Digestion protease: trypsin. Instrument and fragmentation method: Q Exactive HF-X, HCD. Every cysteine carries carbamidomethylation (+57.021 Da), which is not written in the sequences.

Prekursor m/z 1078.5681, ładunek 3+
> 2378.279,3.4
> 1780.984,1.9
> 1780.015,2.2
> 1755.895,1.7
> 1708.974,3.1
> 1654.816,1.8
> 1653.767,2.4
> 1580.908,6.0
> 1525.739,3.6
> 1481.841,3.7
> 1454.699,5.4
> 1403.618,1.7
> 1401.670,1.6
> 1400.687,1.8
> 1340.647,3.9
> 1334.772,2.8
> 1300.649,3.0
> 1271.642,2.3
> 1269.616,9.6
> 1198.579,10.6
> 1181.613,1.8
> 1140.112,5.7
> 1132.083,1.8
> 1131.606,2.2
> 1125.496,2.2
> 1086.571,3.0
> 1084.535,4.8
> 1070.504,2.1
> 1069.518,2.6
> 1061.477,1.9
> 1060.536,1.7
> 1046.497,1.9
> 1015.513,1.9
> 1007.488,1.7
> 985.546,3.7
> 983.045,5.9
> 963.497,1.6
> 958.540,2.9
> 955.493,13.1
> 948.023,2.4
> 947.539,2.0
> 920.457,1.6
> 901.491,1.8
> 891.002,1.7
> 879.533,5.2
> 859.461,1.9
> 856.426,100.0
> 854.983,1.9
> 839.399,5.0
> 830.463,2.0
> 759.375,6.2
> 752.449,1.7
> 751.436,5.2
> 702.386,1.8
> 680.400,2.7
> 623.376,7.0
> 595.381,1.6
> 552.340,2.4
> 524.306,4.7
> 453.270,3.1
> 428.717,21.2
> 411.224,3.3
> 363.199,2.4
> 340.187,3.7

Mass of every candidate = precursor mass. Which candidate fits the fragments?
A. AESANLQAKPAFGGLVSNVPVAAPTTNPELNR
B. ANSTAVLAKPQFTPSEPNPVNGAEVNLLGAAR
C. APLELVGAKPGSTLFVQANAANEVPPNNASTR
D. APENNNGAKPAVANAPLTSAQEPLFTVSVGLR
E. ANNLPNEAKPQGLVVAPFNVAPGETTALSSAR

Which one? C, APLELVGAKPGSTLFVQANAANEVPPNNASTR. Series b and y, matched ions: 1 for A, 0 for B, 27 for C, 1 for D and 0 for E.

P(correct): 0.99
Fragment annotation: 363.199 is y3, 759.375 is y7, 856.426 is y8, 428.717 is y8++, 955.493 is y9, 1084.535 is y10, 1198.579 is y11, 1269.616 is y12, 1340.647 is y13, 1454.699 is y14, 1525.739 is y15, 411.224 is b4, 524.306 is b5, 623.376 is b6, 680.400 is b7, 751.436 is b8, 879.533 is b9, 1334.772 is b14, 1481.841 is b15, 1580.908 is b16, 1708.974 is b17, 854.983 is b17++, 1780.015 is b18, 947.539 is b19++, 983.045 is b20++, 1140.112 is b23++, 2378.279 is b24, 839.399 is y8-NH3, 1131.606 is b23-NH3++, 595.381 is a6, 340.187 is internal PLE, 453.270 is internal PLEL, 552.340 is internal PLELV